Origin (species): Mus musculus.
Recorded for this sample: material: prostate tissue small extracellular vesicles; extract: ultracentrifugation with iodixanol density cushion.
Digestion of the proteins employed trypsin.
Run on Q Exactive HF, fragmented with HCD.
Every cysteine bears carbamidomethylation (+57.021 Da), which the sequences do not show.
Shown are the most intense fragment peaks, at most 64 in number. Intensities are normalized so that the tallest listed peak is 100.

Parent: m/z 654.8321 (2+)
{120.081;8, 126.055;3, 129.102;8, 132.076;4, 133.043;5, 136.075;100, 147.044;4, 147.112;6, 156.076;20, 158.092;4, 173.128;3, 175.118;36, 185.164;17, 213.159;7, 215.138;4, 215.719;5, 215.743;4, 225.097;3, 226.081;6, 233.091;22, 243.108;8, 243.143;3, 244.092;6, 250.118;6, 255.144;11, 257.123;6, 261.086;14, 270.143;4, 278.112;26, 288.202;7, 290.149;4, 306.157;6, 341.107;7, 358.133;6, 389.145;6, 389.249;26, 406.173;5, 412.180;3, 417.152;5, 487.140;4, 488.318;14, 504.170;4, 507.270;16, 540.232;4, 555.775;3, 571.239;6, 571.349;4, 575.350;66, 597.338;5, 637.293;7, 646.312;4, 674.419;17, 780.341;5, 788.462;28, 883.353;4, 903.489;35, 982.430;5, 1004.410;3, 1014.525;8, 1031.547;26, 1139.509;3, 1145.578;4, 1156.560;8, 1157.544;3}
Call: YNQDNVSVTIR
ID confidence: 99%
Mods: none
Chemical formula: C55H89N17O20
Calculated monoisotopic mass: 1307.6470 Da
Precursor error: +2.0 ppm
Intensity explained: 66%
Cleavages seen: 9 of 10
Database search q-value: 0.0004
Organism: Mus musculus
Observed mass: 1307.650 Da
Identified fragments:
| m/z | ion |
|---|---|
| 136.08 | imm. Y |
| 158.09 | y1-NH3 |
| 175.12 | y1 |
| 215.14 | int. TI |
| 243.11 | int. NQ |
| 244.09 | int. QD |
| 250.12 | a2 |
| 261.09 | b2-NH3 |
| 278.11 | b2 |
| 288.20 | y2 |
| 358.13 | int. NQD |
| 389.15 | b3-NH3 |
| 389.25 | y3 |
| 406.17 | b3 |
| 488.32 | y4 |
| 504.17 | b4-NH3 |
| 507.27 | y9-H2O 2+ |
| 575.35 | y5 |
| 646.31 | parent-NH3 2+ |
| 674.42 | y6 |
| 788.46 | y7 |
| 903.49 | y8 |
| 1014.53 | y9-NH3 |
| 1031.55 | y9 |